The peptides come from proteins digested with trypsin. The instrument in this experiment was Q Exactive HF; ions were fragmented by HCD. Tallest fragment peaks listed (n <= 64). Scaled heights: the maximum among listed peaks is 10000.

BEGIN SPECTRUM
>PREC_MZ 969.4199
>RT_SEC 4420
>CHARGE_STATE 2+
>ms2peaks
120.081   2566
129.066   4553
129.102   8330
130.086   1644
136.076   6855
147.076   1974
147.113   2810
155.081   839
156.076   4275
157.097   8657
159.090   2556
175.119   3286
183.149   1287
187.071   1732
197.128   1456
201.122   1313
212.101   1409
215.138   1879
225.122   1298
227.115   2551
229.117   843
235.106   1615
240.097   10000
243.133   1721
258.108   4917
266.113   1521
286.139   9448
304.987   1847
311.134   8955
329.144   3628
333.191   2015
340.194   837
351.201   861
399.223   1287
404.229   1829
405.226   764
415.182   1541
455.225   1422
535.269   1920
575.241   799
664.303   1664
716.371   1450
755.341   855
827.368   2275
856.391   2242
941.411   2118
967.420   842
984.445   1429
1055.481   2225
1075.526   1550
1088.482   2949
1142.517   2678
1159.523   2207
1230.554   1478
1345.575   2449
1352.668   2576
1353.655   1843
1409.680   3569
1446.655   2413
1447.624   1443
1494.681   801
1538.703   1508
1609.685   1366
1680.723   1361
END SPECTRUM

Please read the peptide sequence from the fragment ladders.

The precursor is at m/z 969.4199, its charge is 2+, and its neutral mass is 1936.825 Da.

y fragments, read from the C-terminus, starting with one water and one proton (19.018):
y1 147.113: +128.095 = K
y2 333.191: +186.078 = W
y3 404.229: +71.038 = A
y4 535.269: +131.040 = M
y5 664.303: +129.034 = E
y6 827.368: +163.065 = Y
y7 941.411: +114.043 = N
y8 1088.482: +147.071 = F
y9 1159.523: +71.041 = A
y10 1230.554: +71.031 = A
y11 1345.575: +115.021 = D
y13 1609.685: +264.110 = possibly T + Y
y14 1680.723: +71.038 = A
Between the last y ion and the whole peptide (MH+): 257.11 = possibly A + W, or E + Q

b series, reading in from the N-terminus, initial value a proton (1.007):
b2 258.108: +257.101 = possibly A + W, or C(+57.02) + P, or E + Q
b3 329.144: +71.036 = A

The steps fix {257.101}A{264.110}DAAFNYEMAWK, where a mass stands for residues that they leave open.

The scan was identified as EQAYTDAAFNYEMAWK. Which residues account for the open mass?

EQ weighs 257.101, for the gap of 257.101.
YT weighs 264.111, for the gap of 264.110.
The peptide's calculated mass is 1936.830 Da.

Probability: 99%
Annotated peaks:
| m/z | ion |
|---|---|
| 120.08 | F immonium |
| 129.10 | y1-H2O |
| 130.09 | y1-NH3 |
| 136.08 | Y immonium |
| 147.11 | y1 |
| 159.09 | W immonium |
| 187.07 | int(DA) |
| 235.11 | int(AY) |
| 240.10 | b2-H2O |
| 258.11 | b2 |
| 311.13 | b3-H2O |
| 329.14 | b3 |
| 333.19 | y2 |
| 404.23 | y3 |
| 535.27 | y4 |
| 575.24 | b5-H2O |
| 664.30 | y5 |
| 827.37 | y6 |
| 941.41 | y7 |
| 1088.48 | y8 |
| 1142.52 | y9-NH3 |
| 1159.52 | y9 |
| 1230.55 | y10 |
| 1345.58 | y11 |
| 1446.66 | y12 |
| 1609.69 | y13 |
| 1680.72 | y14 |